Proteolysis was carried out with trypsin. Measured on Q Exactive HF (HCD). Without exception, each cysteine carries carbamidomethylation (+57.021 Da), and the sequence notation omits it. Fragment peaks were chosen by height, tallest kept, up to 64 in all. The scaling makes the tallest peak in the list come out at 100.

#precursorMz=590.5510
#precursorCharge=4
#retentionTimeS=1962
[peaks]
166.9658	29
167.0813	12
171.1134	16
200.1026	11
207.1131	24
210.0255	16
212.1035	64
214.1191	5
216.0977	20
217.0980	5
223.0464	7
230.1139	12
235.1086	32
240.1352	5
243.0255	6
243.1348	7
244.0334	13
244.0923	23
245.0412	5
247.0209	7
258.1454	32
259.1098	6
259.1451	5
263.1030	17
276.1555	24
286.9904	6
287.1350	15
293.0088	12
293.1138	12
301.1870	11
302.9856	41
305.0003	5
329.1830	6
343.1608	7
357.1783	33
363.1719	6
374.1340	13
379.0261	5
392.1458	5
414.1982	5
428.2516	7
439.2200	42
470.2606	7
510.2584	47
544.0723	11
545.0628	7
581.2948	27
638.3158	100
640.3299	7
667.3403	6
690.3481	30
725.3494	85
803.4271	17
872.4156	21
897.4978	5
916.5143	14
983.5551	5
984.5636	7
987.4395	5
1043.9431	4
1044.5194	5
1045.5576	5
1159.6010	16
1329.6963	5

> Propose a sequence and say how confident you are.
GTAVNELIKGIEFDFSGAAYEK [confident, 99%]

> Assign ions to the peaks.
171.1134 = int. AV | 200.1026 = int. GAA | 207.1131 = int. FS-CO | 212.1035 = b3-H2O+ | 214.1191 = int. VN | 216.0977 = int. SGA | 217.0980 = int. FS-H2O | 230.1139 = b3+ | 235.1086 = int. FS | 243.1348 = int. EL | 244.0923 = int. NE | 258.1454 = y2-H2O+ | 263.1030 = int. FD | 276.1555 = y2+ | 287.1350 = int. SGAA | 293.1138 = int. YE | 301.1870 = a4+ | 329.1830 = b4+ | 343.1608 = int. VNE | 357.1783 = int. NEL | 374.1340 = int. EFD-H2O | 392.1458 = int. EFD | 414.1982 = int. AVNE | 428.2516 = int. KGIE | 439.2200 = y3+ | 470.2606 = int. NELI | 510.2584 = y4+ | 581.2948 = y5+ | 638.3158 = y6+ | 667.3403 = b7-H2O+ | 725.3494 = y7+ | 872.4156 = y8+ | 983.5551 = b10+ | 987.4395 = y9+

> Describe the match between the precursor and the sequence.
Since the calculated m/z is 590.5509, the error works out to +0.2 ppm.

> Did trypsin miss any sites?
Yes, 1; the enzyme did not cut after K9.